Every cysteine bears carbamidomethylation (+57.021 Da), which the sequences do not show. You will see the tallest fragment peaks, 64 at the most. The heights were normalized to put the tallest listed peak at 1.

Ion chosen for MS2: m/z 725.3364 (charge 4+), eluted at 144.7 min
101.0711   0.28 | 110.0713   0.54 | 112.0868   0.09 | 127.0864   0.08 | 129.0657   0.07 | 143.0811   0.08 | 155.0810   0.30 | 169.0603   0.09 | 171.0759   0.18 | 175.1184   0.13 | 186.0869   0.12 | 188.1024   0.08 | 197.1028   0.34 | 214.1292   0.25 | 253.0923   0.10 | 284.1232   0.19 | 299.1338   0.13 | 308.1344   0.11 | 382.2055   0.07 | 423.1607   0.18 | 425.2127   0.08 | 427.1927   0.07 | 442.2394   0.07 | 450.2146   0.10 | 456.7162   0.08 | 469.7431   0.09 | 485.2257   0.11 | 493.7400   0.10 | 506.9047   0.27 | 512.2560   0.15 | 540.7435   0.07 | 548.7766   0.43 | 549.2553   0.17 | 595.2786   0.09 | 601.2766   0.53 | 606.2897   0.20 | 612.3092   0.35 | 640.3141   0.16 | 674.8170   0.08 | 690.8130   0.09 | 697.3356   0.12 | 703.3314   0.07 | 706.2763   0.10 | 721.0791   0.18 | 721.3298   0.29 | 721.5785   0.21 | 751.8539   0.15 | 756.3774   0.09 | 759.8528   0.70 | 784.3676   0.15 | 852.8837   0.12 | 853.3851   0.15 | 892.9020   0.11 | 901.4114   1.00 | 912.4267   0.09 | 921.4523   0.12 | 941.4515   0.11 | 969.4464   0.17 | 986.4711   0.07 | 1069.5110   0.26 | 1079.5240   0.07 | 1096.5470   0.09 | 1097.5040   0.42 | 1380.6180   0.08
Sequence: GRP[Oxidation]GQQGSQGQPGEP[Oxidation]GHDGTP[Oxidation]GRP[Oxidation]GPP[Oxidation]GR
Probability: 65%
Precursor neutral mass: 2897.316 Da
Fragment ions: 175.12 [y1+], 442.24 [y4+], 612.31 [y6+], 469.74 [y9++], 1096.55 [y11+], 548.78 [y11++], 606.29 [y12++], 674.82 [y13++], 450.21 [y13+++], 703.33 [y14++], 759.85 [y15++], 506.90 [y15+++], 852.88 [y17++], 901.41 [y18++], 601.28 [y18+++], 214.13 [b2+], 512.26 [b5+], 640.31 [b6+], 697.34 [b7+], 784.37 [b8+], 912.43 [b9+], 456.72 [b9++], 969.45 [b10+], 485.23 [b10++], 1097.50 [b11+], 549.26 [b11++], 1380.62 [b14+], 690.81 [b14++], 425.21 [y4-NH3+], 595.28 [y6-NH3+], 921.45 [y9-NH3+], 1079.52 [y11-NH3+], 197.10 [b2-NH3+], 540.74 [b11-NH3++], 756.38 [a8+], 941.45 [a10+], 1069.51 [a11+], 721.08 [precursor-NH3++++], 127.09 [PG-CO internal], 143.08 [P[Oxidation]G-CO internal], 155.08 [PG internal], 171.08 [P[Oxidation]G internal], 186.09 [GQ internal], 253.09 [HD internal], 284.12 [PGE internal], 299.13 [P[Oxidation]GQ internal], 308.13 [P[Oxidation]GH internal], 423.16 [P[Oxidation]GHD internal], 427.19 [P[Oxidation]GQQ internal], 101.07 [immonium Q], 110.07 [immonium H], 112.09 [immonium R-NH3], 721.33 [precursor-NH3++++ isotope], 721.58 [precursor-NH3++++ 2nd isotope], 853.39 [y17++ isotope]

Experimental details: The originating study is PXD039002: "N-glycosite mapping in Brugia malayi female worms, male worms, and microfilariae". The material is from Brugia malayi. Worm lysis in SDS/DTT, FASP trypsin digestion, optional Fbs1-GYR N-glycopeptide enrichment, PNGase F deglycosylation in 18O water; nanoLC C18 (Aurora 25 cm) 180 min gradient, Q Exactive, top-10 stepped-energy HCD, technical triplicates. Experimental condition: material: whole worms; time: adult male; treatment: PNGase F deglycosylation in 18O water; extract: total tryptic peptides (no enrichment). Protease used: trypsin. Which instrument? Q Exactive.